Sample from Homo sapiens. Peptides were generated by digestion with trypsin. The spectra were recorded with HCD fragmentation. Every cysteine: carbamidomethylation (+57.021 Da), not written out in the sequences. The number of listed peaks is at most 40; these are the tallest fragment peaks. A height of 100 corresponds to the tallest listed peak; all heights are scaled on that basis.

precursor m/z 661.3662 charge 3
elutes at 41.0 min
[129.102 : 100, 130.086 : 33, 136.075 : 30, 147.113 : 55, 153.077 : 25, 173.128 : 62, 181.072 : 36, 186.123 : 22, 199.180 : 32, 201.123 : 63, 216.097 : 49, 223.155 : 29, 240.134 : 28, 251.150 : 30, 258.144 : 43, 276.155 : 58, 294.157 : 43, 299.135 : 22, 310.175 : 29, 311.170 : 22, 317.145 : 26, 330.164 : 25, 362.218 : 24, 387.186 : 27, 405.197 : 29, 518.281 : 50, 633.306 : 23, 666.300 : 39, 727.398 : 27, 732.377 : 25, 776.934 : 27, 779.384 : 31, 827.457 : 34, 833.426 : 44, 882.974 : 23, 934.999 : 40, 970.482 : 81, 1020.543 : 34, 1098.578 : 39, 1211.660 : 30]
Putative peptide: ISQTVEILKHTVDIEEK
Certainty: confident
Alternative assignments: none
Mods: none | Elemental formula: C87H148N22O30 | Mass error: +1.8 ppm | Explained intensity: 71% | Bond coverage: 15 of 16 | Protein: Septin-5 (SEPTIN5, Q99719) | Location: 82-98 | Organism: Homo sapiens
Identified fragments:
- 129.102: y(1)-H2O
- 970.482: y(8)
- 201.123: b(2)
- 173.128: a(2)
- 276.155: y(2)
- 147.113: y(1)
- 518.281: y(4)
- 216.097: internal-SQ
- 833.426: y(7)
- 258.144: y(2)-H2O
- 934.999: y(16) 2+
- 1098.578: y(9)
- 827.457: y(14) 2+
- 130.086: y(1)-NH3
- 1211.660: y(10)
- 405.197: y(3)
- 387.186: y(3)-H2O
- 776.934: y(13) 2+
- 727.398: y(12) 2+
- 317.145: internal-SQT
- 732.377: y(6)
- 330.164: internal-TVE
- 633.306: y(5)
- 882.974: y(15)-NH3 2+
- 299.135: internal-SQT-H2O
- 311.170: b(3)-H2O